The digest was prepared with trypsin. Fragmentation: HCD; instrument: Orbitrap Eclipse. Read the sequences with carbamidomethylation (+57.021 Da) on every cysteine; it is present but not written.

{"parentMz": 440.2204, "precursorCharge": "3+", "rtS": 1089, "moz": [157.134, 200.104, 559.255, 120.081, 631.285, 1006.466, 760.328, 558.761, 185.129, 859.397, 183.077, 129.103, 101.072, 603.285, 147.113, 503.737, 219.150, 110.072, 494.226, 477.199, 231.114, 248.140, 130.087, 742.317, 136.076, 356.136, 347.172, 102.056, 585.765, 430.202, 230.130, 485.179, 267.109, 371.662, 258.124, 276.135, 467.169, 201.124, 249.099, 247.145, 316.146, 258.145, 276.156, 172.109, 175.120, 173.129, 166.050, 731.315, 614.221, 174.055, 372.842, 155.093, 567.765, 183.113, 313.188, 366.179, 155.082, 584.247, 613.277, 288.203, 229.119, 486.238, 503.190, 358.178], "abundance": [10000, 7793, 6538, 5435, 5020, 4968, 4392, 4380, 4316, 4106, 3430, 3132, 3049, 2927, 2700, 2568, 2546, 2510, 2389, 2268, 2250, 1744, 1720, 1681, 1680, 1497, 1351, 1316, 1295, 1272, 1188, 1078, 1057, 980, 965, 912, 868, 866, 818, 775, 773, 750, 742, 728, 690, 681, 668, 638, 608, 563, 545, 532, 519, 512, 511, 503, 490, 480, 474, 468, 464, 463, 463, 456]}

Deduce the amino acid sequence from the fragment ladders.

From precursor m/z 440.2204 and charge 3+, the neutral mass comes to 1317.639 Da.

y-ion ladder, read starting at the C-terminus, from H2O plus a proton (19.018):
y1 147.113: +128.095 = K
y2 276.156: +129.043 = E
y 494.226: +218.070 = a gap that could be A + M(+15.99), or M + S
y 631.285: +137.059 = H
y 760.328: +129.043 = E
y 859.397: +99.069 = V
y 1006.466: +147.069 = F
From: last y ion; to: whole peptide (MH+); difference: 312.18 = unidentified residues

b ions read from the N-terminal end; the starting point is a proton (1.007):
b2 185.129: +184.122 = a gap that could be A + L/I
b3 313.188: +128.059 = Q

Together the steps give [184.122]QFVEH[218.070]EK, with each open stretch written as its mass.

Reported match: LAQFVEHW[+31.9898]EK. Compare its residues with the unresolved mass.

184.122 = LA (calculated 184.121)
218.070 = W[+31.9898] (calculated 218.069)
Whole peptide: calculated 1317.635 Da, measured 1317.639.

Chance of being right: 0.90
Matched peaks: {"101.072": "Imm-Q", "102.056": "Imm-E", "110.072": "Imm-H", "120.081": "Imm-F", "129.103": "y1-H2O", "130.087": "y1-NH3", "147.113": "y1", "157.134": "a2", "172.109": "internal-AQ-CO", "185.129": "b2", "200.104": "internal-AQ", "201.124": "internal-VE-CO", "219.150": "internal-FV-CO", "229.119": "internal-VE", "247.145": "internal-FV", "248.140": "internal-QF-CO", "249.099": "internal-EH-H2O", "258.145": "y2-H2O", "267.109": "internal-EH", "276.135": "internal-QF", "276.156": "y2", "313.188": "b3", "316.146": "y4^2+", "347.172": "internal-AQF", "356.136": "internal-HW[+31.9898]", "366.179": "internal-VEH", "371.662": "y5-H2O^2+", "430.202": "y6^2+", "467.169": "internal-EHW[+31.9898]-H2O", "477.199": "y3-NH3", "485.179": "internal-EHW[+31.9898]", "494.226": "y3", "503.737": "y7^2+", "558.761": "y8-H2O^2+", "559.255": "y8-NH3^2+", "567.765": "y8^2+", "584.247": "internal-VEHW[+31.9898]", "603.285": "y9^2+", "613.277": "y4-H2O", "614.221": "internal-EHW[+31.9898]E", "631.285": "y4", "742.317": "y5-H2O", "760.328": "y5", "859.397": "y6", "1006.466": "y7"}